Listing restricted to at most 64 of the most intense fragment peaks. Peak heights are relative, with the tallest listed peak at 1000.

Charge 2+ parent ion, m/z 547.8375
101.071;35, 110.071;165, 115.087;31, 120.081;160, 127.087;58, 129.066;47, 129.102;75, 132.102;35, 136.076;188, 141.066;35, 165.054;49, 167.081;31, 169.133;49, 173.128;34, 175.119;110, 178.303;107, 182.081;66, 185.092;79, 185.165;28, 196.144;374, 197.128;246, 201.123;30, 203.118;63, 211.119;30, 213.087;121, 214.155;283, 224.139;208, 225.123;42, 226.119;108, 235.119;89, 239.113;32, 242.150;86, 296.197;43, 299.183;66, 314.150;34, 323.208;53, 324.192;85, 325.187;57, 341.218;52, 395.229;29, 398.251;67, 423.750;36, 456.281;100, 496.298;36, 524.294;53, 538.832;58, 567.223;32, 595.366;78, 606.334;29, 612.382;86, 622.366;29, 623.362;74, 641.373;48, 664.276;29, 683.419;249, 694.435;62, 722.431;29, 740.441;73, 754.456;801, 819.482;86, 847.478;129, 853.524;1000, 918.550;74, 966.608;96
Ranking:
  QLVAARPQVL 99%
PTMs: none; Molecular formula: C49H87N15O13; Calculated monoisotopic mass: 1093.6608 Da; Share of listed intensity explained: 55%; Cleavages seen: 7 of 9; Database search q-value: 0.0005; Species: Scylla paramamosain; Termini: one end was not made by the enzyme; Residues whose order the peaks leave open: P7-V9
Peak assignments: 101.071 a1 | 132.102 y1 | 214.155 a2 | 224.139 b2-18 | 225.123 b2-17 | 226.119 int(PQ) | 242.150 b2 | 299.183 int(AAR) | 323.208 b3-18 | 324.192 b3-17 | 325.187 int(PQV) | 341.218 b3 | 395.229 b4-17 | 398.251 int(VAAR) | 423.750 b8-18^2 | 456.281 y4 | 538.832 p-18^2 | 612.382 y5 | 622.366 b6-17 | 683.419 y6 | 754.456 y7 | 847.478 b8-17 | 853.524 y8 | 966.608 y9

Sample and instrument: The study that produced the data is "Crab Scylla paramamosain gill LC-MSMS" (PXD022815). Organism(s): Scylla paramamosain. Protein digestion was performed with trypsin. Fragment spectra were generated by HCD and measured on Orbitrap Fusion Lumos.